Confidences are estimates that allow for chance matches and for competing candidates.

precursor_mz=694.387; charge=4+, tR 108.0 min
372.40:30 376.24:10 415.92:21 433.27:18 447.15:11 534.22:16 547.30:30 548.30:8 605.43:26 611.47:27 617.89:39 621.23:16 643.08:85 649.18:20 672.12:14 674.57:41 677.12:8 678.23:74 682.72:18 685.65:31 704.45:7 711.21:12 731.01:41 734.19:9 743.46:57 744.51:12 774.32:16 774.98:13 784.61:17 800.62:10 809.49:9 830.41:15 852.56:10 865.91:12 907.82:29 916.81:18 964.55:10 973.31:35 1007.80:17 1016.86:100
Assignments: y1 +K[TMT6plex] 376.24, y2 +G 433.27, y3 +N 547.30, y5 +PV 743.46, y5^2+ 372.40, y6 +S 830.41, y6^2+ 415.92, y10^2+ 678.23, b8^2+ 711.21, b9^2+ +F 784.61, b10^2+ +Y 865.91, b11^2+ +T 916.81, b12^2+ +L 973.31, b13^2+ +S 1016.86, a2 674.57, y3 isotope 548.30, y5 isotope 744.51
Ranking: {"[TMT6plex]-DK[TMT6plex]PTYDEIFYTLSPVNGK[TMT6plex]": "99%"}
Elemental formula: C120[13C]12H203N24[15N]3O37 | Calculated mass: 2773.5147 Da | Cleavages seen: 9 of 17 | From protein: EH domain-containing protein 1 (Ehd1, Q9WVK4) | Observed mass: 2773.519 Da

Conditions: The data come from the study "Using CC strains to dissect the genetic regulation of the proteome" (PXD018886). Sample species: Mus musculus. Liver proteomes from male and female mice of 58 Collaborative Cross inbred strains were profiled to study genetic and sex regulation of protein abundance and map protein QTLs. Samples were multiplexed in twelve TMT11plex sets with a pooled reference channel, each fractionated before LC-MS/MS. Experimental condition: material: liver; strain: Collaborative Cross inbred strains (mixed); mixed: 10 Collaborative Cross mice of both sexes plus pooled reference channel. Peptides were generated by digestion with trypsin. Acquisition: CID on Orbitrap Fusion Lumos. Low-resolution MS/MS; allow 0.5 m/z on fragment masses.